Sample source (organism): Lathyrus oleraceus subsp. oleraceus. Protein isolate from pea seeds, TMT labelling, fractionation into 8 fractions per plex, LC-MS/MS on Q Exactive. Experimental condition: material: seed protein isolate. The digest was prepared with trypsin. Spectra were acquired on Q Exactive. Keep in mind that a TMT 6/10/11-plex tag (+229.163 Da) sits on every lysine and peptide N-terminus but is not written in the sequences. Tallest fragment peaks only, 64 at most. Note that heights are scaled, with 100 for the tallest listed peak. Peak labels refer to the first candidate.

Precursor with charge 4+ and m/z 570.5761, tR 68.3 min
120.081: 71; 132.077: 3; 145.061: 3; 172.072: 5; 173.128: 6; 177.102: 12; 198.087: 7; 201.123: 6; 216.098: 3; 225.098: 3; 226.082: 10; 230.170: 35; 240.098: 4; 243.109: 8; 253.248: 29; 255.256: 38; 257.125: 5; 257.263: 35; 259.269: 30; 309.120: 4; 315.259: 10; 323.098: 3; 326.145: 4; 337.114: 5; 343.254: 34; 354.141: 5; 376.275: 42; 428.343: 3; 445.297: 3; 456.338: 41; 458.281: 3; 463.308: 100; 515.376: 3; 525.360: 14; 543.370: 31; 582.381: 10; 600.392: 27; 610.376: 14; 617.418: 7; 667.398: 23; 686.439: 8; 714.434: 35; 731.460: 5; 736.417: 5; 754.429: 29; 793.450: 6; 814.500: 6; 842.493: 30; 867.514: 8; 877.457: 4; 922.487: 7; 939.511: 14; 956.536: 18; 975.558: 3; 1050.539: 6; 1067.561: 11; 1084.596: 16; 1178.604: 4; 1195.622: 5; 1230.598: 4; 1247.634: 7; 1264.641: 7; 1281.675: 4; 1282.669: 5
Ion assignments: y1 +K 376.28, y2 +S 463.31, y3 +F 610.38, y4 +G 667.40, y5 +S 754.43, y6 +L 867.51, b1 +L 343.25, b2 +L 456.34, b3 +S 543.37, b4 +G 600.39, b5 +N 714.43, b6 +Q 842.49, b7 +N 956.54, b8 +Q 1084.60, y2-H2O 445.30, y5-H2O 736.42, b3-H2O 525.36, b4-H2O 582.38, b7-NH3 939.51, b8-NH3 1067.56, b9-NH3 1195.62, b10-H2O 1281.68, b10-NH3 1282.67, a1 315.26, a2 428.34, a3 515.38, a5 686.44, a6 814.50, internal SG 145.06, internal GN 172.07, internal LS-CO 173.13, internal QS-H2O 198.09, internal LS 201.12, internal QS 216.10, internal NQ 243.11, internal QQ 257.13, immonium F 120.08, cleaved tag 230.17
Rank 1: LLSGNQNQQSILSGFSK
Est. probability: 99%
Other contenders: none
PTMs: only the fixed ones
Error: +2.9 ppm
Share of listed intensity explained: 74%
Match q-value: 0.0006
Specificity: one end was not made by the enzyme
Order not fixed by the main ion series: Q9-I11